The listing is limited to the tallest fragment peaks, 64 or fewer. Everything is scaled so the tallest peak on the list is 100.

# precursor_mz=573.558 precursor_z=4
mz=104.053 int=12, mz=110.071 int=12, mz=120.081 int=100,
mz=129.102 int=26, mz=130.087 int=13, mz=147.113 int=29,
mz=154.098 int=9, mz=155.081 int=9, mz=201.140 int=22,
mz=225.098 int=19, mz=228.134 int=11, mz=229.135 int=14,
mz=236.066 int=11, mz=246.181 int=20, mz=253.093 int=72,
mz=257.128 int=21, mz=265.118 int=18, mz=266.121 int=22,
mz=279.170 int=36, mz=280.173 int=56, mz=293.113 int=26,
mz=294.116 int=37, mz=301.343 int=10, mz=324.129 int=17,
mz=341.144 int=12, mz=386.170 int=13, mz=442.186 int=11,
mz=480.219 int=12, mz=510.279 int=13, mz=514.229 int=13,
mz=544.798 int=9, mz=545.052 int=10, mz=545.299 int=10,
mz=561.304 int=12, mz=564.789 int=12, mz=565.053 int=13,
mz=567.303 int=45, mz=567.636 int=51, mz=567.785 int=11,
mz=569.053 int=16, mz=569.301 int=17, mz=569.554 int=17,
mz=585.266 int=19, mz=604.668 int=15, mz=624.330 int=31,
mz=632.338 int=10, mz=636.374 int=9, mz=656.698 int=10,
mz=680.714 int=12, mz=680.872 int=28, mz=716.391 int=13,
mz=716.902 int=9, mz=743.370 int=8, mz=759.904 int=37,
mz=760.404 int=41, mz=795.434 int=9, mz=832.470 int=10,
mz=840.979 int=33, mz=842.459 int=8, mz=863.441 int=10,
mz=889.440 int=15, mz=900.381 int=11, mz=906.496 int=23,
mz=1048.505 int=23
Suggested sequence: DHAGVMGESNRLLSALIRHSK
Match probability: 90%
Modifications: none
Theoretical neutral mass: 2290.1964 Da
Explained intensity: 31%
Bond coverage: 6 of 20
Observed mass: 2290.203 Da
Peak annotations: 104.053 (M immonium) | 110.071 (H immonium) | 129.102 (y1-H2O) | 130.087 (y1-NH3) | 147.113 (y1) | 225.098 (a2) | 228.134 (int AGV) | 253.093 (b2) | 324.129 (b3) | 480.219 (b5) | 510.279 (y4-NH3) | 544.798 (y20(4+)) | 545.052 (y20(4+)+i) | 545.299 (y20(4+)+2i) | 569.053 (precursor-H2O(4+)) | 569.301 (precursor-NH3(4+)) | 569.554 (precursor-NH3(4+)+i) | 604.668 (y16(3+)) | 656.698 (y18(3+)) | 832.470 (y15-NH3(2+)) | 840.979 (y15(2+)) | 906.496 (y16(2+))

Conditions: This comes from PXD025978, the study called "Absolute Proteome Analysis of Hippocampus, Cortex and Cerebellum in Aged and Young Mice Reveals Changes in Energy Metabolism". Species sampled: Mus musculus. Sample conditions: strain: C57BL/10J; extract: SDS lysate, MED FASP LysC and trypsin digest. The protease used was trypsin. Acquisition details: instrument Q Exactive HF, fragmentation HCD.